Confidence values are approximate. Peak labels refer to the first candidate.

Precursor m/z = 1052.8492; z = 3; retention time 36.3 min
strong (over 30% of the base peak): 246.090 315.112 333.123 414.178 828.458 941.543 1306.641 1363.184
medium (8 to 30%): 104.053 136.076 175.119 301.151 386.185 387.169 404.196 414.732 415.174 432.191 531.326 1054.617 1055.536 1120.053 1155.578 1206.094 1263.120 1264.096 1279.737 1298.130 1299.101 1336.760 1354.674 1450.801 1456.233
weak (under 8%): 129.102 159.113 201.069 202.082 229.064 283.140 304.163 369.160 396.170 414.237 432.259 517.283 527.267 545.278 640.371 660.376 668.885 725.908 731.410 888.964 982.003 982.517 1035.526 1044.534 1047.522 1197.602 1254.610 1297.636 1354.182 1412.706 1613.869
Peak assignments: 104.053 [Imm-M], 136.076 [Imm-Y], 175.119 [y1], 202.082 [int(NS)], 229.064 [b2-NH3], 246.090 [b2], 283.140 [int(GPQ)], 301.151 [int(NSV)], 304.163 [y2], 315.112 [b3-H2O], 333.123 [b3], 404.196 [a4], 414.178 [b4-H2O], 414.237 [int(NSVI)], 414.732 [y7^2], 432.191 [b4], 432.259 [y3], 517.283 [a5], 527.267 [b5-H2O], 531.326 [y4], 545.278 [b5], 640.371 [y11^2], 660.376 [y5], 668.885 [y12^2], 725.908 [y13^2], 731.410 [y6], 828.458 [y7], 888.964 [y15^2], 941.543 [y8], 982.003 [y17^2], 1054.617 [y9], 1055.536 [y18^2], 1120.053 [y19^2], 1155.578 [y20^2], 1197.602 [y21-NH3^2], 1206.094 [y21^2], 1254.610 [y22-NH3^2], 1263.120 [y22^2], 1279.737 [y11], 1297.636 [y23-H2O^2], 1298.130 [y23-NH3^2], 1306.641 [y23^2], 1336.760 [y12], 1354.182 [y24-H2O^2], 1354.674 [y24-NH3^2], 1363.184 [y24^2], 1412.706 [y25^2], 1450.801 [y13], 1456.233 [y26^2], 1613.869 [y14]
Proposed sequence: MNSVISNTAEFGEYYNGPQILPAEVKER (prob. 0.99)
Chemical formula: C139H214N36O46S
Calculated mass: 3155.5234 Da
Error: +0.8 ppm
Protein match: Ketol-acid reductoisomerase (NADP(+)) (ilvC, B2URB8)
Protein positions: 245-272
Protein's organism: Akkermansia muciniphila
Observed mass: 3155.526 Da

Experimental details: Organism(s): Akkermansia muciniphila ATCC BAA-835. Sample details: strain: MucT (ATCC BAA-835); material: cells; medium: basal medium; treatment: vehicle control; time: 21 h. Digest: trypsin. Tandem mass spectra were obtained on Orbitrap Exploris 480 by means of HCD fragmentation.